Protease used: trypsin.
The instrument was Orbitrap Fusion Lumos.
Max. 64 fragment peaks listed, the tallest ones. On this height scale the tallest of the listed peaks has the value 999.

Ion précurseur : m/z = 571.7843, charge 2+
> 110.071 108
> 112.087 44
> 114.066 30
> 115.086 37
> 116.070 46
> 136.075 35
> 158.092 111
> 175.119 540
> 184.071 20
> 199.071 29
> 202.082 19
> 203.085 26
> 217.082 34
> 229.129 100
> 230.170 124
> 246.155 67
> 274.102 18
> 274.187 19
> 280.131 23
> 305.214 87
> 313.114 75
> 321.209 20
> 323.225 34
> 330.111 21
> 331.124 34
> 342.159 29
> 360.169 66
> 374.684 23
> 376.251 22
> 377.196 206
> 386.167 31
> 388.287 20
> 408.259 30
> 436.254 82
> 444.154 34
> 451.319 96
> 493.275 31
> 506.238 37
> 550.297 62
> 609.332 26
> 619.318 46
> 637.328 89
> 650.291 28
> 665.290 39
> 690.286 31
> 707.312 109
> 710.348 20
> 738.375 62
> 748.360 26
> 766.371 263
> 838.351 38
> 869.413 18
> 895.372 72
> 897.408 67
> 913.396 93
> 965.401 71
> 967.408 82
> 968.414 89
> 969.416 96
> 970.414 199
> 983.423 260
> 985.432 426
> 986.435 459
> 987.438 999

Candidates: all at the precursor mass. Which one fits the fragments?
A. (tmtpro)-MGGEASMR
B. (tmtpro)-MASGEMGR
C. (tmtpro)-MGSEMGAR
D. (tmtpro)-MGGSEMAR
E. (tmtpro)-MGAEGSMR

Best fit: D
Matches (b and y ions) = 6 for A, 3 for B, 7 for C, 12 for D and 5 for E.

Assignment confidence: confident, 99%
Interpreted peaks: 112.087 [Imm-R-NH3], 158.092 [y(1)-NH3+], 175.119 [y(1)+], 184.071 [internal GGS-H2O], 202.082 [internal GGS], 229.129 [y(2)-NH3+], 246.155 [y(2)+], 274.102 [internal GSE], 305.214 [intact tag], 331.124 [internal GGSE], 360.169 [y(3)-NH3+], 377.196 [y(3)+], 408.259 [a(1)+], 436.254 [b(1)+], 493.275 [b(2)+], 506.238 [y(4)+], 550.297 [b(3)+], 609.332 [a(4)+], 619.318 [b(4)-H2O+], 637.328 [b(4)+], 650.291 [y(6)+], 690.286 [y(7)-NH3+], 707.312 [y(7)+], 738.375 [a(5)+], 748.360 [b(5)-H2O+], 766.371 [b(5)+], 869.413 [a(6)+], 897.408 [b(6)+]